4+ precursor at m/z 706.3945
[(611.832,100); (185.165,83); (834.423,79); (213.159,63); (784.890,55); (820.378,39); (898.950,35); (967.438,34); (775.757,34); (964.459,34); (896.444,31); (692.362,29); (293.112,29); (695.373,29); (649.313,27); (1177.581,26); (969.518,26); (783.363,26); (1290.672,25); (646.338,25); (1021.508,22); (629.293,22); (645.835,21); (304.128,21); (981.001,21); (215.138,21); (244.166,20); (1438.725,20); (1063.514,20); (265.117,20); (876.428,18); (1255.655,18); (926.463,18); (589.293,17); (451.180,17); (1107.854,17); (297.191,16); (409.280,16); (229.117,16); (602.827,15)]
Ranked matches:
- VIITAPAKNPDITVVLGVNEEKYNPK [90%]
PTMs: none | Formula: C128H212N32O39 | Monoisotopic mass: 2821.5589 Da | Matched intensity: 33% | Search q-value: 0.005 | Protein match: Glyceraldehyde-3-phosphate dehydrogenase (gap, O67161) | Position in protein: 117-142 | Protein's organism: Aquifex aeolicus | Neutral mass: 2821.549 Da
Peak annotations: 185.165 (a2), 213.159 (b2), 244.166 (y2), 297.191 (internal-PAK), 409.280 (b4-H2O), 589.293 (y10++), 645.835 (y11++), 646.338 (y11++ 13C), 695.373 (y12++), 775.757 (y21+++), 1021.508 (y8), 1177.581 (y10), 1290.672 (y11)

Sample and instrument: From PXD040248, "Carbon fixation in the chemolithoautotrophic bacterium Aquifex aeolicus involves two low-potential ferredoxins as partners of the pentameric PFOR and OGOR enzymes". Organism of origin: Aquifex aeolicus. Shotgun proteomic profiling of the chemolithoautotrophic hyperthermophile Aquifex aeolicus grown on hydrogen, thiosulfate and CO2, to check which carbon fixation enzymes (reverse TCA cycle, putative Wood-Ljungdahl-like pathway) are produced. These two runs are duplicate total-protein extracts prepared with the S-Trap method; there is no experimental contrast. Digestion was done with trypsin. The peptide ions were fragmented by HCD; the mass spectrometer was Q Exactive.